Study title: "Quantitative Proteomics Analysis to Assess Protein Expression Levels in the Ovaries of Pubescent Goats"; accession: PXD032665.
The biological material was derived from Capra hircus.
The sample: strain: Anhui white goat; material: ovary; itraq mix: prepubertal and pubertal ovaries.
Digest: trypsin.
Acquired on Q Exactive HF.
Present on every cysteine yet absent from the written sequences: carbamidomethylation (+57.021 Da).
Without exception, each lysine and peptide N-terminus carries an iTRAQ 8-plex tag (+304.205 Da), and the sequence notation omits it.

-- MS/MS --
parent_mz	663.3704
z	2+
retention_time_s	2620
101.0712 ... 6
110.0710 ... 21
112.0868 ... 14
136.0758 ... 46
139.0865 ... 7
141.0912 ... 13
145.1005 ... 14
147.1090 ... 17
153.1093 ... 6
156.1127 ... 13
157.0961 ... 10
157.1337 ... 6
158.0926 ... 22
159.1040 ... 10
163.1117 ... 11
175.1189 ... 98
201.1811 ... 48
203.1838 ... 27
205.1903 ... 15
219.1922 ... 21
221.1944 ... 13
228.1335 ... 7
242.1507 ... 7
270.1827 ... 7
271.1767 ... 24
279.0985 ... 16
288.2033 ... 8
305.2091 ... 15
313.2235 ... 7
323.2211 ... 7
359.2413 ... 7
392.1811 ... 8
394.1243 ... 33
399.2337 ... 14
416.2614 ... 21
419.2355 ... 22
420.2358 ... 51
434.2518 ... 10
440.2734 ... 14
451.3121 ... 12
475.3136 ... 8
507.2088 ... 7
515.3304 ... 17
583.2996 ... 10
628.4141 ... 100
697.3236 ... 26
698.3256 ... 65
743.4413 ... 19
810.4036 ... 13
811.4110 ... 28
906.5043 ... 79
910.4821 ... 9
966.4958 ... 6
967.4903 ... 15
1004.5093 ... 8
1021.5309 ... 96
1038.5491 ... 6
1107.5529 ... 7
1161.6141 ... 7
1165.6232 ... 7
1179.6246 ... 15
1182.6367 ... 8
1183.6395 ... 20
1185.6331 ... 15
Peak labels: 175.1189 (y1) | 288.2033 (y2) | 359.2413 (y3) | 416.2614 (y4) | 515.3304 (y5) | 628.4141 (y6) | 743.4413 (y7) | 906.5043 (y8) | 420.2358 (b1) | 583.2996 (b2) | 698.3256 (b3) | 811.4110 (b4) | 910.4821 (b5) | 1038.5491 (b7) | 158.0926 (y1-NH3) | 271.1767 (y2-NH3) | 399.2337 (y4-NH3) | 157.0961 (int(VG)) | 228.1335 (int(VGA)) | 242.1507 (int(GAL)) | 270.1827 (int(LVG)) | 279.0985 (int(YD)) | 392.1811 (int(YDL)) | 112.0868 (R-NH3 immonium) | 136.0758 (Y immonium)
Best match: DYDLVGALR [firm]
Modified residues: only the fixed ones
Formula: C52[13C]7H96N15[15N]O18
Precursor mass error: -2.4 ppm
Intensity explained: 52%
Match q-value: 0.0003
Order not fixed by the main ion series: none